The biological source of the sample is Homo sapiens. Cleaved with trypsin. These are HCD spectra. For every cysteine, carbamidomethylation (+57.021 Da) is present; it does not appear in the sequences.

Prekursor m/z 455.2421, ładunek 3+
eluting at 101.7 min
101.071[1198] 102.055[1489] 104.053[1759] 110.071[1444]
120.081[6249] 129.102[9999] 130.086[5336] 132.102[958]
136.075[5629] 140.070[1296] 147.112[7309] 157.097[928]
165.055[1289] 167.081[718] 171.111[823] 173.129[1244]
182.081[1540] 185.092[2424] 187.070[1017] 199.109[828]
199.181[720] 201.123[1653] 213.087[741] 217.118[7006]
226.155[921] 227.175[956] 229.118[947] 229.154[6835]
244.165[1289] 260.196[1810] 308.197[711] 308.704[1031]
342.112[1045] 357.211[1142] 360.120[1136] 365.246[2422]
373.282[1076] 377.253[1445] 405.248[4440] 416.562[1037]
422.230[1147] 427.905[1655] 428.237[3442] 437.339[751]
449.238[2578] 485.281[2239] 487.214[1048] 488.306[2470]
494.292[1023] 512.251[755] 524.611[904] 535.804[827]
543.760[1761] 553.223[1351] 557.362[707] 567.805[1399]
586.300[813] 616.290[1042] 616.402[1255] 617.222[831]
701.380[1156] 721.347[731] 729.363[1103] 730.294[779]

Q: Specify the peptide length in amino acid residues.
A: Peptide length = 11 residues.

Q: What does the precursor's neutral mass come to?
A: (m/z − 1.00728) × 3 = 1362.704 Da.

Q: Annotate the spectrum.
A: 129.102 -> y1-18 | 147.112 -> y1 | 130.086 -> y1-17 | 449.238 -> p-18(3+) | 488.306 -> y4 | 365.246 -> y6(2+) | 485.281 -> y8-18(2+) | 260.196 -> y2 | 543.760 -> b9-18(2+) | 104.053 -> Imm-M | 102.055 -> Imm-E | 567.805 -> y9(2+) | 616.402 -> y5 | 101.071 -> a1 | 357.211 -> int. LKD | 360.120 -> b3-17 | 373.282 -> y3 | 487.214 -> b8-18(2+) | 308.704 -> y5(2+) | 494.292 -> y8(2+) | 617.222 -> b5-18 | 535.804 -> y9-64(2+) | 213.087 -> b2-17

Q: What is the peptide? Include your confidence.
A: QTM(+15.99)EELKDLLK 0.99